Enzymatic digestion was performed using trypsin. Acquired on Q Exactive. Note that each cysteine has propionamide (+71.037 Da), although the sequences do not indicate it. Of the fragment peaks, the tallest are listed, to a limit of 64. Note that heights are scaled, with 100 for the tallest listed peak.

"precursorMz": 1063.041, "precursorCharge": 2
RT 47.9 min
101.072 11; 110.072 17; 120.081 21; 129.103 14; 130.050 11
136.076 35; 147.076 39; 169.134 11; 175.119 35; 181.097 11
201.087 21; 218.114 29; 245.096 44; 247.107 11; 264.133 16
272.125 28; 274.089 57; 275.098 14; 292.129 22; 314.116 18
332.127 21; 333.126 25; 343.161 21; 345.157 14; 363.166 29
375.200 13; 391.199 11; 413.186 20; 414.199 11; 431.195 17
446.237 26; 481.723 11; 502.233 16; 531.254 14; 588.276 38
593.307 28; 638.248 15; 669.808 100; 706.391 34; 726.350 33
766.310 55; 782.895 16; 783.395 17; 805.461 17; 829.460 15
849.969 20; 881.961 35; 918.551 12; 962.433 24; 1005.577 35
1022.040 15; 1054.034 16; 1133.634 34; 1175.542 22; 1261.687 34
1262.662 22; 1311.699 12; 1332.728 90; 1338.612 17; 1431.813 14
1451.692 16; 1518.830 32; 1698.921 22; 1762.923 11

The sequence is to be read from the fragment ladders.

In neutral form, the 2+ precursor at m/z 1063.041 has a mass of 2124.067 Da.

y series from the C-terminal end, starting value H2O + H+ (19.018):
y1 175.119: +156.101 = R
y3 375.200: +200.081 = perhaps A + E (order unknown)
y4 446.237: +71.037 = A
y5 593.307: +147.070 = F
y6 706.391: +113.084 = L/I
y7 805.461: +99.070 = V
y8 918.551: +113.090 = L/I
y9 1005.577: +87.026 = S
y10 1133.634: +128.057 = Q
y11 1261.687: +128.053 = Q
y12 1332.728: +71.041 = A
y13 1431.813: +99.085 = V
y14 1518.830: +87.017 = S
y16 1762.923: +244.093 = perhaps M(+15.99) + P (order unknown)
Gap from the last y ion to MH+: 362.15 = a stretch of undetermined residues

b ladder, read from the N-terminal end, beginning with a proton (1.007):
b2 292.129: +291.122 = perhaps Q + Y (order unknown)
b3 363.166: +71.037 = A

So far the sequence reads (291.122 Da)A(244.093 Da)SVAQQSLVLFA(200.081 Da)R, with masses in place of the unread parts. L = Leu or Ile.

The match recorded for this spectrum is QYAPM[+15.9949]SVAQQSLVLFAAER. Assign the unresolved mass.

QY accounts for the 291.122 gap (calc. 291.122).
PM[+15.9949] accounts for the 244.093 gap (calc. 244.088).
AE accounts for the 200.081 gap (calc. 200.080).
The whole peptide comes to 2124.067 Da, against 2124.067 measured.

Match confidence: 99%
Assigned peaks: [(175.119, "y1"), (375.200, "y3"), (446.237, "y4"), (593.307, "y5"), (706.391, "y6"), (805.461, "y7"), (918.551, "y8"), (1005.577, "y9"), (1133.634, "y10"), (1261.687, "y11"), (1332.728, "y12"), (1431.813, "y13"), (1518.830, "y14"), (1762.923, "y16"), (881.961, "y16++"), (292.129, "b2"), (363.166, "b3"), (1698.921, "y16-CH4SO"), (849.969, "y16-CH4SO++"), (345.157, "b3-H2O"), (101.072, "a1"), (264.133, "a2"), (1054.034, "prec-H2O++"), (201.087, "AE internal"), (245.096, "PM[+15.9949] internal"), (272.125, "AAE internal"), (314.116, "PM[+15.9949]S-H2O internal"), (332.127, "PM[+15.9949]S internal"), (431.195, "PM[+15.9949]SV internal"), (502.233, "PM[+15.9949]SVA internal"), (120.081, "imm F"), (136.076, "imm Y")]